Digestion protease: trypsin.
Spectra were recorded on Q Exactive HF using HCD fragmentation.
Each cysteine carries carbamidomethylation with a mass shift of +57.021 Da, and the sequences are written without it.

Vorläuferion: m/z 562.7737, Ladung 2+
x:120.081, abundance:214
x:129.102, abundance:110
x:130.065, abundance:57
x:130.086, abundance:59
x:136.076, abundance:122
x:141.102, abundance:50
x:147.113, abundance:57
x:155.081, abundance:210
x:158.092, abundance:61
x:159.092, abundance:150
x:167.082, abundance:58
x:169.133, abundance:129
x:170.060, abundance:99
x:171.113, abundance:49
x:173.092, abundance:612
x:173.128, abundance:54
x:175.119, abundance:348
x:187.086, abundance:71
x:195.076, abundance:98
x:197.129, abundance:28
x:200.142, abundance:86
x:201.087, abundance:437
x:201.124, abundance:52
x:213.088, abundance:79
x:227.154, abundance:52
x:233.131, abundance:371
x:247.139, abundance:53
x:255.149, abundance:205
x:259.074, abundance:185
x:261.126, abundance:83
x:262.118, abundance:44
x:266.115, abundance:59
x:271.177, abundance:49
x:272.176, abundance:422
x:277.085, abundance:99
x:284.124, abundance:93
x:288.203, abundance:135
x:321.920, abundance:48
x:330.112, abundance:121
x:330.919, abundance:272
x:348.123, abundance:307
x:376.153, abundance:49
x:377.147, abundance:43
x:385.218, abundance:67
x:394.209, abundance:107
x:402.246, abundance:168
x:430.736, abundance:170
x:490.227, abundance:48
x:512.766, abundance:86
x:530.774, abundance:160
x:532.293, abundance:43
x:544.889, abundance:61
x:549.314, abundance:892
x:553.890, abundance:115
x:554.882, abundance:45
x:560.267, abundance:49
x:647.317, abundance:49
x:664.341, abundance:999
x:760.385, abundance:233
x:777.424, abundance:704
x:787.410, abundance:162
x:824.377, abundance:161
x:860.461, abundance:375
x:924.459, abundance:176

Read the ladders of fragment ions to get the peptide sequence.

The precursor m/z of 562.7737 at charge 2+ translates to a neutral mass of 1123.533 Da.

y series, read from the C-terminus, beginning at water plus a proton (19.018):
y1 175.119: +156.101 = R
y2 288.203: +113.084 = L/I
y3 402.246: +114.043 = N
y4 549.314: +147.068 = F
y5 664.341: +115.027 = D
y6 777.424: +113.083 = L/I
y7 924.459: +147.035 = M(+15.99)
Difference between MH+ and the last y ion: 200.08 = possibly A + E (order not shown)

We read the b series from the N-terminus, starting from a proton (1.007):
b2 201.087: +200.080 = possibly A + E (order not shown)
b3 348.123: +147.036 = M(+15.99)

These singly charged ions give only part of the sequence: [200.080 Da]M(+15.99)LDFNLR. L stands for leucine or isoleucine, which have the same mass.

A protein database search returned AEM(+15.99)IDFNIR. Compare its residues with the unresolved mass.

Gap 200.080 -> AE (200.080)
Total: 1123.533 Da calculated, 1123.533 Da from the precursor.

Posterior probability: 99%
Fragment ions:
| m/z | ion |
|---|---|
| 120.081 | F immonium |
| 158.092 | y1-NH3 |
| 173.092 | a2 |
| 175.119 | y1 |
| 201.087 | b2 |
| 233.131 | int M(+15.99)I-CO |
| 259.074 | int EM(+15.99)-H2O |
| 261.126 | int M(+15.99)I |
| 262.118 | int FN |
| 271.177 | y2-NH3 |
| 277.085 | int EM(+15.99) |
| 284.124 | b3-CH4SO |
| 288.203 | y2 |
| 330.112 | b3-H2O |
| 348.123 | b3 |
| 376.153 | int M(+15.99)ID |
| 377.147 | int DFN |
| 385.218 | y3-NH3 |
| 402.246 | y3 |
| 490.227 | int IDFN |
| 530.774 | precursor-CH4SO++ |
| 532.293 | y4-NH3 |
| 549.314 | y4 |
| 647.317 | y5-NH3 |
| 664.341 | y5 |
| 777.424 | y6 |
| 860.461 | y7-CH4SO |
| 924.459 | y7 |